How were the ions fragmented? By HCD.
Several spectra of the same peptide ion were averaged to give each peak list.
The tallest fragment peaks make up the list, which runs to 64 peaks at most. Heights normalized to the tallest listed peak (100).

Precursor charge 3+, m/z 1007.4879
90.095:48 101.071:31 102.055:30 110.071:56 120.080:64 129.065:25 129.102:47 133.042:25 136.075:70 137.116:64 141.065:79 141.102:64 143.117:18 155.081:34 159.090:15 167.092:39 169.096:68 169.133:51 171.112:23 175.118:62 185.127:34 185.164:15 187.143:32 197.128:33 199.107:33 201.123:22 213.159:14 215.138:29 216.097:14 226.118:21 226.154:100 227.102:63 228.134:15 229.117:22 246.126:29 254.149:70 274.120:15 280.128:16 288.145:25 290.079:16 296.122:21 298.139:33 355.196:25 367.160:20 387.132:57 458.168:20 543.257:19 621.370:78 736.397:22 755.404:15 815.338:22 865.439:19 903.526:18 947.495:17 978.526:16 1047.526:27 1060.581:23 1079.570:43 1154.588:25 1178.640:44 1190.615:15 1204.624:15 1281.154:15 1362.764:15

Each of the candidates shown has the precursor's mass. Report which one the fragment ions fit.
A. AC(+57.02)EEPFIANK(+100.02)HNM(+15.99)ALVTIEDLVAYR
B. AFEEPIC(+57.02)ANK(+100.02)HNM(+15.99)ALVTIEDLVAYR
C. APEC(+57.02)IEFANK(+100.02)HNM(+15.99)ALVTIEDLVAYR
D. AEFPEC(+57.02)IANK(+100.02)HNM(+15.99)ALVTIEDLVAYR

The answer is C.

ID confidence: firm, 98%
Marked peaks:
102.055,imm. E
110.071,imm. H
120.080,imm. F
133.042,imm. C(cam)
136.075,imm. Y
141.102,a2+
169.096,b2+
175.118,y1+
280.128,b3-H2O+
298.139,b3+
387.132,internal PEC(+57.02)
458.168,b4+
621.370,y5+
736.397,y6+
755.404,y13++
865.439,y7+
978.526,y8+
1079.570,y9+
1178.640,y10+
1362.764,y12+